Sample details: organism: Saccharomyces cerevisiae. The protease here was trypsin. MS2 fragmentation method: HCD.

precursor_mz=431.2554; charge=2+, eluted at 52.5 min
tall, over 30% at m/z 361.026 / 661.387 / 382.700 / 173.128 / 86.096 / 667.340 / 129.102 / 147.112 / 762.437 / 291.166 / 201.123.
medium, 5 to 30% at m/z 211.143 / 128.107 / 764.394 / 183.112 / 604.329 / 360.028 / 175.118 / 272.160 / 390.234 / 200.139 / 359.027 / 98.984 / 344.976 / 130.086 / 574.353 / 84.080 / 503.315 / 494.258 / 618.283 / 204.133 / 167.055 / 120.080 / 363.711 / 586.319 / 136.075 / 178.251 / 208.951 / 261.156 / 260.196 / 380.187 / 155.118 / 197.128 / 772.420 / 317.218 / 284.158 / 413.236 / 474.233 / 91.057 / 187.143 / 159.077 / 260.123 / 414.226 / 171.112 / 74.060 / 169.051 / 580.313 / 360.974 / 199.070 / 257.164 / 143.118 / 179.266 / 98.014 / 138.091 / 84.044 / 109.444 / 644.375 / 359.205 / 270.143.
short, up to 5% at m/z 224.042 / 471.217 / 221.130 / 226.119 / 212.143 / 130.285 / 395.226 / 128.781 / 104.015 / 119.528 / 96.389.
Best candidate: VTSALVSGK (confidence 99%)
Calculated mass: 860.4967 Da
Error: -0.6 ppm
Intensity explained: 40%
Backbone bonds with an ion: 8 of 8
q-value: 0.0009
Order not shown by the fragments: none
Peak labels: 74.060 (T immonium), 84.080 (K-NH3 immonium), 86.096 (L/I immonium), 129.102 (y1-H2O), 130.086 (y1-NH3), 147.112 (y1), 173.128 (a2), 183.112 (b2-H2O), 201.123 (b2), 204.133 (y2), 260.123 (TSA internal), 270.143 (b3-H2O), 272.160 (SAL internal), 291.166 (y3), 390.234 (y4), 503.315 (y5), 574.353 (y6), 661.387 (y7), 762.437 (y8)